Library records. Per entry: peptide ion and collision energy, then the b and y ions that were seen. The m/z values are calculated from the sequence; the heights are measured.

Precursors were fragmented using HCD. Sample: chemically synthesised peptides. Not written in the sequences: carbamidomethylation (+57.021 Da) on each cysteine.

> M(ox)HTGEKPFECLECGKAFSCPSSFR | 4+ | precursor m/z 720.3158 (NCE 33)
175.119 | 19 "y1" / 285.102 | 53 "b2" / 297.156 | 16 "y5^2"
322.187 | 5 "y2" / 377.171 | 8 "y6^2" / 386.149 | 13 "b3"
399.184 | 4 "b7^2" / 409.219 | 10 "y3" / 496.251 | 11 "y4"
537.240 | 4 "b9^2" / 572.213 | 9 "b5" / 593.304 | 100 "y5"
617.255 | 10 "b10^2" / 622.298 | 4 "y11^2" / 673.797 | 6 "b11^2"
700.308 | 17 "b6" / 702.313 | 19 "y12^2" / 738.318 | 7 "b12^2"
753.335 | 31 "y6" / 766.835 | 11 "y13^2" / 769.683 | 4 "y19^3"
818.334 | 7 "b13^2" / 823.377 | 13 "y14^2" / 831.705 | 4 "y21^3"
840.367 | 65 "y7" / 846.844 | 5 "b14^2" / 865.387 | 8 "y22^3"
903.392 | 21 "y15^2" / 910.892 | 3 "b15^2" / 911.074 | 4 "y23^3"
944.429 | 4 "b8" / 946.410 | 5 "b16^2" / 967.913 | 10 "y16^2"
987.435 | 59 "y8" / 1041.448 | 5 "y17^2" / 1058.472 | 61 "y9"
1089.974 | 22 "y18^2" / 1186.567 | 5 "y10" / 1243.589 | 8 "y11"
1403.620 | 6 "y12"

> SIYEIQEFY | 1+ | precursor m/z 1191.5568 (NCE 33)
182.081 | 15 "y1" / 201.123 | 46 "b2" / 329.150 | 21 "y2"
364.187 | 83 "b3" / 493.229 | 100 "b4" / 586.251 | 4 "y4"
606.313 | 10 "b5" / 734.372 | 2 "b6" / 863.415 | 4 "b7"

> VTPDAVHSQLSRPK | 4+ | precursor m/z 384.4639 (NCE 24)
147.113 | 5 "y1" / 201.123 | 17 "b2" / 244.166 | 3 "y2"
351.205 | 2 "y9^3" / 408.240 | 8 "y7^2" / 413.226 | 1 "y11^3"
445.577 | 100 "y12^3" / 476.770 | 9 "y8^2" / 479.260 | 6 "y13^3"
487.299 | 7 "y4" / 526.304 | 3 "y9^2" / 561.823 | 13 "y10^2"
600.383 | 9 "y5" / 619.336 | 45 "y11^2" / 667.862 | 5 "y12^2"
728.441 | 4 "y6" / 815.473 | 7 "y7"

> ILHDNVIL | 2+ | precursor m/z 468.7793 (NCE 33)
132.102 | 30 "y1" / 227.175 | 1 "b2" / 245.186 | 10 "y2"
297.156 | 3 "b5^2" / 364.234 | 13 "b3" / 479.261 | 10 "b4"
593.304 | 57 "b5" / 692.373 | 100 "b6" / 805.457 | 6 "b7"

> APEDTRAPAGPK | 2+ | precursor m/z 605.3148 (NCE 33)
147.113 | 3 "y1" / 169.097 | 10 "b2" / 244.166 | 20 "y2"
298.140 | 4 "b3" / 301.187 | 15 "y3" / 372.224 | 3 "y4"
399.235 | 36 "y8^2" / 413.167 | 7 "b4" / 456.749 | 9 "y9^2"
469.277 | 9 "y5" / 483.736 | 3 "b10^2" / 521.270 | 7 "y10^2"
532.262 | 2 "b11^2" / 540.314 | 5 "y6" / 569.796 | 100 "y11^2"
670.315 | 7 "b6" / 696.415 | 2 "y7" / 741.353 | 7 "b7"
797.463 | 16 "y8" / 838.405 | 2 "b8" / 909.442 | 11 "b9"
912.490 | 11 "y9" / 966.464 | 25 "b10" / 1041.532 | 17 "y10"
1138.585 | 3 "y11"

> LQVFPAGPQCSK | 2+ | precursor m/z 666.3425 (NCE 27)
234.145 | 2 "y2" / 242.150 | 92 "b2" / 341.218 | 59 "b3"
394.175 | 2 "y3" / 422.703 | 14 "y8^2" / 488.287 | 9 "b4"
496.237 | 6 "y9^2" / 609.800 | 1 "y11^2" / 619.287 | 6 "y5"
676.308 | 12 "y6" / 747.345 | 6 "y7" / 844.398 | 100 "y8"
991.467 | 37 "y9" / 1090.535 | 31 "y10"

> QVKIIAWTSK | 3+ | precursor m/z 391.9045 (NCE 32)
147.113 | 48 "y1" / 228.134 | 7 "b2" / 234.145 | 76 "y2"
261.140 | 3 "y4^2" / 296.658 | 1 "y5^2" / 335.193 | 100 "y3"
356.229 | 7 "b3" / 469.313 | 18 "b4" / 473.790 | 2 "y8^2"
521.272 | 56 "y4" / 523.324 | 14 "y9^2" / 582.397 | 3 "b5"
592.309 | 58 "y5" / 653.434 | 2 "b6" / 705.393 | 15 "y6"
818.477 | 6 "y7"

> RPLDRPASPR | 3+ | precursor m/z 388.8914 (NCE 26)
175.119 | 23 "y1" / 264.150 | 16 "y5^2" / 272.172 | 12 "y2"
319.690 | 45 "b5^2" / 342.201 | 49 "y6^2" / 359.204 | 11 "y3"
367.245 | 6 "b3" / 430.241 | 8 "y4" / 447.251 | 37 "b8^2"
456.257 | 9 "y8^2" / 482.272 | 34 "b4" / 495.778 | 12 "b9^2"
504.783 | 100 "y9^2" / 527.294 | 49 "y5"